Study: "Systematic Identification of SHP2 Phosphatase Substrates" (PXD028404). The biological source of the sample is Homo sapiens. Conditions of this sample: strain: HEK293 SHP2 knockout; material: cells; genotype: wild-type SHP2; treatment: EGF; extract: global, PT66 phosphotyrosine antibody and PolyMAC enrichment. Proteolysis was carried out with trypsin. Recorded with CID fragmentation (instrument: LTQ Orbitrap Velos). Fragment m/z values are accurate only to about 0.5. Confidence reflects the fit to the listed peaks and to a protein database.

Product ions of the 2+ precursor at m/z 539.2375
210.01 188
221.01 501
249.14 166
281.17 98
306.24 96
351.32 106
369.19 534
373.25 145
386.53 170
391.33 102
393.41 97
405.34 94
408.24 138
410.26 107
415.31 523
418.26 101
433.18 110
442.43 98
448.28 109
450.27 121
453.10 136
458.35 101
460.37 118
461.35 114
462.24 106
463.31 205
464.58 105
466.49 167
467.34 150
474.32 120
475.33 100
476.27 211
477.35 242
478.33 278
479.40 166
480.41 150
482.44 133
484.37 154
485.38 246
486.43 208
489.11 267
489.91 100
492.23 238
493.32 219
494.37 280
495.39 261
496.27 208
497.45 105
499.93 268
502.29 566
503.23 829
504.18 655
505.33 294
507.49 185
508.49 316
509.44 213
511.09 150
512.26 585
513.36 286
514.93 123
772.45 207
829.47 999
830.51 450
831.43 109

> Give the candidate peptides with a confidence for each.
TFGPVY[+79.9663]EGK (confidence 90%)

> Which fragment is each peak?
m/z 829.47: y7
m/z 502.29: b5
m/z 415.31: y7++
m/z 221.01: a2
m/z 830.51: y7 isotope
m/z 772.45: y6
m/z 249.14: b2
m/z 306.24: b3

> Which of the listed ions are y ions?
y6 and y7.

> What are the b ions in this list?
b2, b3 and b5.